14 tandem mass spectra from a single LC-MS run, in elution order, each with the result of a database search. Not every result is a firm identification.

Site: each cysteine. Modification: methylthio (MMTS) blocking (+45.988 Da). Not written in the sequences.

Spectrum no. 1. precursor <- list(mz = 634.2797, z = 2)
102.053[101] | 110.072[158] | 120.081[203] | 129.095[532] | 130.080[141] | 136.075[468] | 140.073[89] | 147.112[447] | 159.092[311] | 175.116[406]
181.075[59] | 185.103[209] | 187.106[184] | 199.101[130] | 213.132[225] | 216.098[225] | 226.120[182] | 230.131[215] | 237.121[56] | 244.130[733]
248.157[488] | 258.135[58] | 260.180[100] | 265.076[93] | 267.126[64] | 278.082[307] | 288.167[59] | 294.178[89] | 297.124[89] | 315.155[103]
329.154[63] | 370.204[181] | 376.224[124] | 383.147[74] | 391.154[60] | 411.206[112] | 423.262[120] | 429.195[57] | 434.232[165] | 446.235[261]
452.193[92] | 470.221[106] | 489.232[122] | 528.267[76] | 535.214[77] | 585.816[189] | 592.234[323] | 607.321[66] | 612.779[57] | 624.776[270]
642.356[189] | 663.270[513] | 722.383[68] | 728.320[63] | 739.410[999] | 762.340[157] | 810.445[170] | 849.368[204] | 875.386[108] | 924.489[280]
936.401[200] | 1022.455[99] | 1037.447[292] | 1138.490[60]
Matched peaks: 175.116 = y1 | 535.214 = y5 | 592.234 = y6 | 624.776 = p-H2O++ | 663.270 = y7 | 762.340 = y8 | 849.368 = y9 | 936.401 = y10 | 1037.447 = y11 | 1138.490 = y12
Best candidate: QTTSSVAGGPCGR via the M+1 peak [0.85]

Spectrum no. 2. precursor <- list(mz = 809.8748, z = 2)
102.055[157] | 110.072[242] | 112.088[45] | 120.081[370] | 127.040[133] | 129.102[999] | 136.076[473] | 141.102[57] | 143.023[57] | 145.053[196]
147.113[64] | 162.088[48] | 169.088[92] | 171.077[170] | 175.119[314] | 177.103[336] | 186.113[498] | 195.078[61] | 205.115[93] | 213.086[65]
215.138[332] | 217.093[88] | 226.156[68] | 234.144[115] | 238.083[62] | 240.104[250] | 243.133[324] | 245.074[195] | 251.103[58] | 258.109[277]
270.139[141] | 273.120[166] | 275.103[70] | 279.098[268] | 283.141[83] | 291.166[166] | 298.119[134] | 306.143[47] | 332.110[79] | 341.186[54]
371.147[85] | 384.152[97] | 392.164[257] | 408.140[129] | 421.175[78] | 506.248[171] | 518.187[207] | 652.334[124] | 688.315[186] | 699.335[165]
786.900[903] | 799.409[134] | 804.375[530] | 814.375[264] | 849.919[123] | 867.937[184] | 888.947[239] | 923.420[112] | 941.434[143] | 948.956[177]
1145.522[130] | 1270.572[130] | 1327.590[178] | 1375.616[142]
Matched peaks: 102.055 = imm. E | 110.072 = imm. H | 120.081 = imm. F | 215.138 = a2 | 234.144 = y2 | 243.133 = b2 | 291.166 = y3 | 688.315 = y13++ | 804.375 = y8 | 814.375 = b7 | 923.420 = y9-H2O | 941.434 = y9 | 1145.522 = y11 | 1327.590 = b12 | 1375.616 = y13
Best candidate: LETEGFHPAETDGKS via the M+1 peak [0.85]

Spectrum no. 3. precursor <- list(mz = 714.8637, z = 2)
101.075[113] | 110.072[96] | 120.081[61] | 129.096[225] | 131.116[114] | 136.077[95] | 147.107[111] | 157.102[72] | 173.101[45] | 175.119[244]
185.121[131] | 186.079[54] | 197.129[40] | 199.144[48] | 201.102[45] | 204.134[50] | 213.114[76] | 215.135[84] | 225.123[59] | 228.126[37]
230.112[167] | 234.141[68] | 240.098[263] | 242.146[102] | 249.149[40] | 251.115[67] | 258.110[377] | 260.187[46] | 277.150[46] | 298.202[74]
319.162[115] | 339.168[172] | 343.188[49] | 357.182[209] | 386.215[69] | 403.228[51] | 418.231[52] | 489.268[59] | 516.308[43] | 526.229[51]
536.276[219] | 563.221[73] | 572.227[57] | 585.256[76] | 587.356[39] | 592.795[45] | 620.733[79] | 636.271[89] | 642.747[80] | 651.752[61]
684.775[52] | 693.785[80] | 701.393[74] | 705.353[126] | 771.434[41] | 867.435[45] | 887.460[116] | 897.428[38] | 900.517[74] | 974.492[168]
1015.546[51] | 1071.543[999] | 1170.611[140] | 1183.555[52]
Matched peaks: 175.119 = y1 | 197.129 = internal VP | 230.112 = a2 | 240.098 = b2-H2O | 258.110 = b2 | 339.168 = b3-H2O | 357.182 = b3 | 403.228 = y3 | 516.308 = y4 | 536.276 = y10++ | 587.356 = y5 | 701.393 = y6 | 705.353 = p-H2O++ | 887.460 = y8 | 974.492 = y9 | 1071.543 = y10 | 1170.611 = y11
Best candidate: QEVPSGENAILDR via the M+1 peak [0.99]

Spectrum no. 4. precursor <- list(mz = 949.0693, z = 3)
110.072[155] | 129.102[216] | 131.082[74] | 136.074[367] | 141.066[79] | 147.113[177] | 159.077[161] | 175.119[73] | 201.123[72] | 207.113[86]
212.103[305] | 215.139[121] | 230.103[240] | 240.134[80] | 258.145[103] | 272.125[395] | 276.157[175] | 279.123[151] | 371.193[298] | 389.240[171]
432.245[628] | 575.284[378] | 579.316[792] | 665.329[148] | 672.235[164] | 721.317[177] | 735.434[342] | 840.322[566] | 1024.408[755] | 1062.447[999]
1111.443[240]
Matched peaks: 110.072 = imm. H | 129.102 = y1-H2O | 131.082 = a2 | 136.074 = imm. Y | 141.066 = b2-H2O | 147.113 = y1 | 159.077 = b2 | 212.103 = b3-H2O | 272.125 = internal SSP | 665.329 = internal PTSHLE | 672.235 = y6 | 721.317 = b7 | 840.322 = y8 | 1024.408 = y10 | 1062.447 = y21++ | 1111.443 = y11
Best candidate: ASAYDNVPTSHLESSSSSPSPASSCSDK via the M+1 peak [0.90]

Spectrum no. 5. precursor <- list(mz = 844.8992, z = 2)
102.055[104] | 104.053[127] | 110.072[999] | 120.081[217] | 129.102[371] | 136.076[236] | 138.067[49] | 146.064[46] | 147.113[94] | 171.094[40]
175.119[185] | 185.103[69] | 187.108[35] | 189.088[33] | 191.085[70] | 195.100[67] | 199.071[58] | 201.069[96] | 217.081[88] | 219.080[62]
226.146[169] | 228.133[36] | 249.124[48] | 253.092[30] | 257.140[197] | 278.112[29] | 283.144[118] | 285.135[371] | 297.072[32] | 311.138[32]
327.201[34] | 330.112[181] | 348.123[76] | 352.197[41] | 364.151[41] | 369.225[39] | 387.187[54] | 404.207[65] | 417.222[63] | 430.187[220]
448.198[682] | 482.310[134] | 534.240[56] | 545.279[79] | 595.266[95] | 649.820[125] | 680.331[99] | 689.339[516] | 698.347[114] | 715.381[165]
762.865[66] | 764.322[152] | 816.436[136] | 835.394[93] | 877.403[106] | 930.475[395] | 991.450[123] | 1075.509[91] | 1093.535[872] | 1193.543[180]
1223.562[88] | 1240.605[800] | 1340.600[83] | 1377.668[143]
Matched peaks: 110.072 = imm. H | 120.081 = imm. F | 136.076 = imm. Y | 175.119 = y1 | 257.140 = internal FH-CO | 278.112 = internal YN | 283.144 = a2 | 285.135 = internal FH | 311.138 = b2 | 417.222 = y3 | 430.187 = b3-H2O | 448.198 = b3 | 545.279 = y4 | 595.266 = b4 | 680.331 = y11-H2O++ | 689.339 = y11++ | 715.381 = y6 | 762.865 = y12++ | 816.436 = y7 | 835.394 = p-H2O++ | 930.475 = y8 | 1093.535 = y9 | 1240.605 = y10 | 1377.668 = y11
Best candidate: YFHFYNTGLQNQR via the M+1 peak [0.99]

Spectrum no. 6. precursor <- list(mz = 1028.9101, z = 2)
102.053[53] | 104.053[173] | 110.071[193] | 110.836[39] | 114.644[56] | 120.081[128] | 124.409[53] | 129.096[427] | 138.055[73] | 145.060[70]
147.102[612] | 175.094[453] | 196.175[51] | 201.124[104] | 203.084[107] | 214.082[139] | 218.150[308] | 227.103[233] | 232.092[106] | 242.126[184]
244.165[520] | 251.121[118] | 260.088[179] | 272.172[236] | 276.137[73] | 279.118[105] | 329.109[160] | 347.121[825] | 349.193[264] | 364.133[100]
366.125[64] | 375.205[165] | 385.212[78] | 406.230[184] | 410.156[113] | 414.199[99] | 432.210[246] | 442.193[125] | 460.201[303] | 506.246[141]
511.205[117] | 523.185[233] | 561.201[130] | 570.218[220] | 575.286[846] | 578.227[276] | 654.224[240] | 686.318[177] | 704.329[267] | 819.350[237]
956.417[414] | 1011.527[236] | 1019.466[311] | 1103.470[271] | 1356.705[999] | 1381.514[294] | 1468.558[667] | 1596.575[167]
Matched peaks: 104.053 = imm. M | 110.071 = imm. H | 120.081 = imm. F | 145.060 = internal SG | 201.124 = y2-NH3 | 203.084 = internal MA | 214.082 = b3-H2O | 218.150 = y2 | 227.103 = internal EP | 232.092 = b3 | 260.088 = internal SGD | 329.109 = b4-H2O | 347.121 = b4 | 349.193 = y3 | 414.199 = internal GDLQ | 432.210 = a5 | 442.193 = b5-H2O | 460.201 = b5 | 575.286 = y5 | 686.318 = y6-H2O | 704.329 = y6 | 819.350 = y7 | 956.417 = y8 | 1103.470 = y9 | 1381.514 = y11 | 1468.558 = y12
Best candidate: SSGDLQSCEFHDEPEMAK via the M+1 peak [0.99]

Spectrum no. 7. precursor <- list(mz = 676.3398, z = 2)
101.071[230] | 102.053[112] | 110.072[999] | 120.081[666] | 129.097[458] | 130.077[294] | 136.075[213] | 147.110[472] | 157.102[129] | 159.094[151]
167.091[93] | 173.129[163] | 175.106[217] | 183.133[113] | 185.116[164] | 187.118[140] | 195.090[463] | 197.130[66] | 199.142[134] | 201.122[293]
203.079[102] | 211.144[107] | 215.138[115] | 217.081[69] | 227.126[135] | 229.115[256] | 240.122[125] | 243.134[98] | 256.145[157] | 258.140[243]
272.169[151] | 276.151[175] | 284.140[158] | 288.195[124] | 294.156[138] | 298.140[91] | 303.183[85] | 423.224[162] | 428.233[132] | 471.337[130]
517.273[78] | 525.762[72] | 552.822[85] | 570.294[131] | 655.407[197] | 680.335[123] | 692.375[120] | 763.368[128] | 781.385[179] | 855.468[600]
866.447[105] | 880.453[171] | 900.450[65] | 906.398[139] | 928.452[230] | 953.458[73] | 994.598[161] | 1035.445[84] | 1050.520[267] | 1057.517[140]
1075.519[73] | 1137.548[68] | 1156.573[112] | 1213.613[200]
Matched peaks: 110.072 = imm. H | 120.081 = imm. F | 167.091 = a2 | 195.090 = b2 | 258.140 = y2-H2O | 276.151 = y2 | 294.156 = b3 | 423.224 = y3 | 570.294 = y4 | 763.368 = b8-H2O | 781.385 = b8 | 928.452 = b9 | 1057.517 = y9 | 1075.519 = b10 | 1156.573 = y10 | 1213.613 = y11
Best candidate: HGVGTESLFFEK via the M+1 peak [0.99]

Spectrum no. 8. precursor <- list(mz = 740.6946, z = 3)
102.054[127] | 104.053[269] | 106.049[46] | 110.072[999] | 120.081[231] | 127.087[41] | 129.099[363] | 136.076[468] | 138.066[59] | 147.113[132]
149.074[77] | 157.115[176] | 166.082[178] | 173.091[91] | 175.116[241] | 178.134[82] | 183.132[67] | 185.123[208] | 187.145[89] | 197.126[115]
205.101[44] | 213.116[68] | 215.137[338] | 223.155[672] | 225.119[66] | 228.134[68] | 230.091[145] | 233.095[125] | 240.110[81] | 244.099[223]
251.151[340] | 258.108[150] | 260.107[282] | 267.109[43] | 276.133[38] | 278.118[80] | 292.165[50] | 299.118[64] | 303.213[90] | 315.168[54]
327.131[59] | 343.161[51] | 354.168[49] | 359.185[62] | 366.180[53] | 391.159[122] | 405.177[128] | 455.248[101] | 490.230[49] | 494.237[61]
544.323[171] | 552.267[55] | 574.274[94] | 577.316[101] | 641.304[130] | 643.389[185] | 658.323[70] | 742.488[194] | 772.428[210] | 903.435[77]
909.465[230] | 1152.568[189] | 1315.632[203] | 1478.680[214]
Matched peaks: 102.054 = imm. E | 110.072 = imm. H | 120.081 = imm. F | 136.076 = imm. Y | 175.116 = y1 | 223.155 = a2 | 251.151 = b2 | 267.109 = internal EH | 276.133 = internal GAF | 327.131 = internal YY | 366.180 = b3 | 391.159 = internal DGAF | 455.248 = y8++ | 494.237 = b5 | 544.323 = y5 | 641.304 = b6 | 643.389 = y6 | 658.323 = y11++ | 772.428 = y7 | 903.435 = b8 | 1152.568 = y10 | 1315.632 = y11 | 1478.680 = y12
Best candidate: HIDGAFVYYNEHEVGQAIR via the M+2 peak [0.99]

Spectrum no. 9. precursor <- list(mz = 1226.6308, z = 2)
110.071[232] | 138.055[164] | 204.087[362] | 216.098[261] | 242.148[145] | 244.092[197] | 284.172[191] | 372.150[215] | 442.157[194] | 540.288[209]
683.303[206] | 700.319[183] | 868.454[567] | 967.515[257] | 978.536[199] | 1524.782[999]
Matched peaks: 110.071 = imm. H | 216.098 = b2 | 242.148 = internal QL | 244.092 = internal NE | 284.172 = y2 | 372.150 = internal QNE | 442.157 = b4-NH3 | 540.288 = y4 | 683.303 = b6-NH3 | 700.319 = b6 | 868.454 = y7 | 967.515 = y8 | 1524.782 = y13
Best candidate: SQNEQLQVTVTQQVSQIQQHK via the M+1 peak [0.85]

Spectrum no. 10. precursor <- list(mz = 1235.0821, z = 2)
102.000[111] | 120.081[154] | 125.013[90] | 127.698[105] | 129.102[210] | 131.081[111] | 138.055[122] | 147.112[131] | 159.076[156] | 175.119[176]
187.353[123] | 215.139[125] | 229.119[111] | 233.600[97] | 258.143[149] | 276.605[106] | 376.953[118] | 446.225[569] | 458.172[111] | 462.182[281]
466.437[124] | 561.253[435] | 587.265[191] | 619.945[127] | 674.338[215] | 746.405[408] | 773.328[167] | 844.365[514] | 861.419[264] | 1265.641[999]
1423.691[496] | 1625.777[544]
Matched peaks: 129.102 = y1-H2O | 131.081 = a2 | 147.112 = y1 | 159.076 = b2 | 229.119 = internal VE | 258.143 = b3 | 587.265 = b6 | 746.405 = y7 | 773.328 = b8 | 844.365 = b9 | 861.419 = y8 | 1265.641 = y12 | 1625.777 = y16
Best candidate: SAVEEADAAMAASPHAVDGNSVELK [0.90]

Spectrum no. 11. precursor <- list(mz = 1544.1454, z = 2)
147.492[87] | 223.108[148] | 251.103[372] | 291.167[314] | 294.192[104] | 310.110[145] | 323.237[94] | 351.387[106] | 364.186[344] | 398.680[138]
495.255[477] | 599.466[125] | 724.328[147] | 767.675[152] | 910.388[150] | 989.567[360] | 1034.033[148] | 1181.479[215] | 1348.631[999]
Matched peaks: 223.108 = a2 | 251.103 = b2 | 291.167 = y3 | 364.186 = b3 | 495.255 = y5 | 724.328 = y7 | 910.388 = y9 | 1181.479 = b11
Best candidate: SYIYSGSNDGHINYWDSDTGENDGFSGK via the M+2 peak [0.90]

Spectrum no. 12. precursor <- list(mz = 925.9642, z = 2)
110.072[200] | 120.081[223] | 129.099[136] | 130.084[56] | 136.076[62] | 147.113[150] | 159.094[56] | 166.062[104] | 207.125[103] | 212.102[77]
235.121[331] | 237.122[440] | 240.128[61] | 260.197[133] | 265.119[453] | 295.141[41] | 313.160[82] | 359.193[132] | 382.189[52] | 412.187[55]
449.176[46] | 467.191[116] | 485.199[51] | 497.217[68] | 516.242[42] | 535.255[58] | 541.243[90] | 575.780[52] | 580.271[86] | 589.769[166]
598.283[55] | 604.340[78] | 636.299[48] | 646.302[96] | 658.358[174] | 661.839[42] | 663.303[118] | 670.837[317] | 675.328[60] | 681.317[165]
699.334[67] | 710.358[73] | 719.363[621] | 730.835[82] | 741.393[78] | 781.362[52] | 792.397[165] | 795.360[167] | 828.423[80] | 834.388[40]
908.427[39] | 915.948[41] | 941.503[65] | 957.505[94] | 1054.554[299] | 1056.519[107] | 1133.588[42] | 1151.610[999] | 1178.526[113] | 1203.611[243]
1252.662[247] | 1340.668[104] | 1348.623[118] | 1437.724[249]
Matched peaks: 147.113 = y1 | 159.094 = imm. W | 467.191 = b5-H2O | 485.199 = b5 | 580.271 = b6-H2O | 598.283 = b6 | 658.358 = y5 | 681.317 = b7-H2O | 699.334 = b7 | 741.393 = y6-H2O | 957.505 = y8 | 1054.554 = y9 | 1151.610 = y10 | 1252.662 = y11
Best candidate: DGPNTLTPPPTTPEWVK via the M+1 peak [0.90]

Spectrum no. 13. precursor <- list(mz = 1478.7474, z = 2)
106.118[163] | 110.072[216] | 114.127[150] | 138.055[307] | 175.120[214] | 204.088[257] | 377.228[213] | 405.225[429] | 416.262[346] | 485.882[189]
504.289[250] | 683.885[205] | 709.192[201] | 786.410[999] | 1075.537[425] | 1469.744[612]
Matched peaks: 110.072 = imm. H | 175.120 = y1 | 377.228 = a4 | 405.225 = b4 | 416.262 = y3 | 504.289 = b5 | 786.410 = y7 | 1075.537 = b11 | 1469.744 = p-NH3++
Best candidate: GPHLVQADGTVPFWAHTGNAIPSADQIR via the M+1 peak [0.60]

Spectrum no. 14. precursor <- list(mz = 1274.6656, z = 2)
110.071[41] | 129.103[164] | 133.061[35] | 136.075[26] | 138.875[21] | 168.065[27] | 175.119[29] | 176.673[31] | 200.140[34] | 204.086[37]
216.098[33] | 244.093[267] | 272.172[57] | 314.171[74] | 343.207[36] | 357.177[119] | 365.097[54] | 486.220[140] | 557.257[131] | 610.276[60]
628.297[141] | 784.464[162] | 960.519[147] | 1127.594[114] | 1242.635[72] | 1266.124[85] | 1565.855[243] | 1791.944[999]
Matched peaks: 175.119 = y1 | 200.140 = internal AK | 216.098 = a2 | 244.093 = b2 | 272.172 = y2 | 314.171 = internal LEA | 343.207 = y3 | 357.177 = b3 | 486.220 = b4 | 557.257 = b5 | 628.297 = b6 | 784.464 = y7 | 960.519 = y17++ | 1242.635 = y11 | 1565.855 = y14 | 1791.944 = y16
Best candidate: DQLEAAKPEPIIDEVDLTNLAPR via the M+1 peak [0.99]

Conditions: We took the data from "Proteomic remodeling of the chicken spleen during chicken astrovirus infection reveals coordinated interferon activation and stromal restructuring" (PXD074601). Sample origin: Gallus gallus. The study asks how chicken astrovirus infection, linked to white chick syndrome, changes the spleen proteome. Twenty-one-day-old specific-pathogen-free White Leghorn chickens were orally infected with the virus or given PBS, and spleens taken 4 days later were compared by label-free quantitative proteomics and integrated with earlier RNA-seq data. Experimental condition: strain: specific-pathogen-free White Leghorn; material: spleen; time: 4 days post-infection. Digest: trypsin. Source instrument: Q Exactive.